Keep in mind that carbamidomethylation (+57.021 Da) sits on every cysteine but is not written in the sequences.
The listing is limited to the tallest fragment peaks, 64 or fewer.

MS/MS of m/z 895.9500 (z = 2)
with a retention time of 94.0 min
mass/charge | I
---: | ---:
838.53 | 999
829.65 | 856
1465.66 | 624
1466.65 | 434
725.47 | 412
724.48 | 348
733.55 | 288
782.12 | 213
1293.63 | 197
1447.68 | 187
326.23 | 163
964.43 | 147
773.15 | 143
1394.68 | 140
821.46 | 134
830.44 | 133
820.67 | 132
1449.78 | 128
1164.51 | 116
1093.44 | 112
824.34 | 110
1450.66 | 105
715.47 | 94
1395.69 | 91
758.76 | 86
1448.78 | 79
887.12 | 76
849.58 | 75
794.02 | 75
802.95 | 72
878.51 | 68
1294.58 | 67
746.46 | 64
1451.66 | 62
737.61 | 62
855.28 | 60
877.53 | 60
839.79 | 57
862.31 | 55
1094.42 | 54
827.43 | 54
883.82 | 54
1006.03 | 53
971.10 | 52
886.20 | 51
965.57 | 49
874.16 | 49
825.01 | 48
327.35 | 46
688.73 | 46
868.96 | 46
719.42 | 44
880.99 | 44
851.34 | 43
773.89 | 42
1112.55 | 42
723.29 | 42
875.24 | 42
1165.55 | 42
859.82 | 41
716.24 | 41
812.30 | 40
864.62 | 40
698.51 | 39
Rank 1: TNHQLE(me)NLEAETAPLP
Confidence in the match: fair, 65%
Close rivals: none
Measured neutral mass: 1789.885 Da
Assignments: 326.23 y3, 698.51 y7, 827.43 y8, 851.34 b7, 964.43 b8, 1093.44 b9, 1164.51 b10, 1293.63 b11, 1394.68 b12, 1465.66 b13, 733.55 b13++, 782.12 b14++, 838.53 b15++, 719.42 b6-H2O, 1447.68 b13-H2O, 724.48 b13-H2O++, 887.12 prec-H2O++, 965.57 b8 isotope, 1094.42 b9 isotope, 1165.55 b10 isotope, 1294.58 b11 isotope, 1395.69 b12 isotope, 1466.65 b13 isotope

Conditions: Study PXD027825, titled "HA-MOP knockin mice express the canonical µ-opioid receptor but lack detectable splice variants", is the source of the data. Organism: Mus musculus. Brain lysate HA immunoprecipitation, reduction/alkylation, SDS-PAGE, in-gel trypsin digestion of HA-MOP band; nanoLC (Ultimate 3000) on LTQ Orbitrap Velos with decision-tree CID/ETD, 3-4 technical replicate injections. Sample conditions: material: brain HA immunoprecipitate, HA-MOP gel band; genotype: HA-MOP knock-in (HA-tagged Oprm1); treatment: morphine; dose: 30 mg/kg i.p; time: 30 min; extract: anti-HA immunoprecipitation, in-gel tryptic digest. Protease used: trypsin. The measurements used LTQ Orbitrap Velos as the mass spectrometer and CID for fragmentation. Low-resolution MS/MS; allow 0.5 m/z on fragment masses.